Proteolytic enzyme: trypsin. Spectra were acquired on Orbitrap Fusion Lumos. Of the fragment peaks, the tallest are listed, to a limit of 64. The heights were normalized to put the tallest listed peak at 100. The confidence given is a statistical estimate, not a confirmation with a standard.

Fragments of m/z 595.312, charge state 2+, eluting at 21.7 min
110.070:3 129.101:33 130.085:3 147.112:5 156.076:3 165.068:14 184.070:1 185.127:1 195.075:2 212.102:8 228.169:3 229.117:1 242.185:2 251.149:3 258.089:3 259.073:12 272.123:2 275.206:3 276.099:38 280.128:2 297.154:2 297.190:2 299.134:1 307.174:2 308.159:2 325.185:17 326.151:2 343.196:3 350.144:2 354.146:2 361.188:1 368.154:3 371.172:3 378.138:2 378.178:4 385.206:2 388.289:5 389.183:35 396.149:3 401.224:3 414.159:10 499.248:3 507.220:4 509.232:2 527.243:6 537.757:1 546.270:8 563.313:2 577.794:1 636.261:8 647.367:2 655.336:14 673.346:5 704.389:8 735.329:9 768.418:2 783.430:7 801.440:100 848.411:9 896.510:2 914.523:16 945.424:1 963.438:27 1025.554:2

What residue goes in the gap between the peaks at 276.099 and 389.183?
The step is 113.084; leucine or isoleucine (L/I) has residue mass 113.084 and matches it.

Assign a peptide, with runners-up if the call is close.
M[+15.9949]QLPGGSDLKK
How sure: near certain, 99%
Not ruled out: nothing close

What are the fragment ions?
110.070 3 unknown
129.101 33 y1-H2O
130.085 3 y1-NH3
147.112 5 y1
156.076 3 unknown
165.068 14 unknown
184.070 1 unknown
185.127 1 unknown
195.075 2 unknown
212.102 8 b2-CH4SO
228.169 3 unknown
229.117 1 internal DL
242.185 2 internal LK
251.149 3 unknown
258.089 3 b2-H2O
259.073 12 b2-NH3
272.123 2 unknown
275.206 3 y2
276.099 38 b2
280.128 2 unknown
297.154 2 unknown
297.190 2 unknown
299.134 1 internal PGGS
307.174 2 unknown
308.159 2 unknown
325.185 17 b3-CH4SO
326.151 2 unknown
343.196 3 unknown
350.144 2 unknown
354.146 2 unknown
361.188 1 a3
368.154 3 unknown
371.172 3 b3-H2O
378.138 2 unknown
378.178 4 unknown
385.206 2 unknown
388.289 5 y3
389.183 35 b3
396.149 3 unknown
401.224 3 y8 2+
414.159 10 internal PGGSD
499.248 3 unknown
507.220 4 unknown
509.232 2 unknown
527.243 6 internal PGGSDL
537.757 1 unknown
546.270 8 unknown
563.313 2 precursor-CH4SO 2+
577.794 1 unknown
636.261 8 unknown
647.367 2 y6
655.336 14 unknown
673.346 5 unknown
704.389 8 y7
735.329 9 unknown
768.418 2 unknown
783.430 7 y8-H2O
801.440 100 y8
848.411 9 unknown
896.510 2 y9-H2O
914.523 16 y9
945.424 1 unknown
963.438 27 unknown
1025.554 2 y10-NH3
Probable co-eluting peptide: VKDLVEEC[+57.0215]AK, 2+, precursor 595.80. Ions: b2 (228.169), b3 (343.196), y3 (378.178), y4 (507.220), y5 (636.261), y6 (735.329), y7 (848.411), y8 (963.438)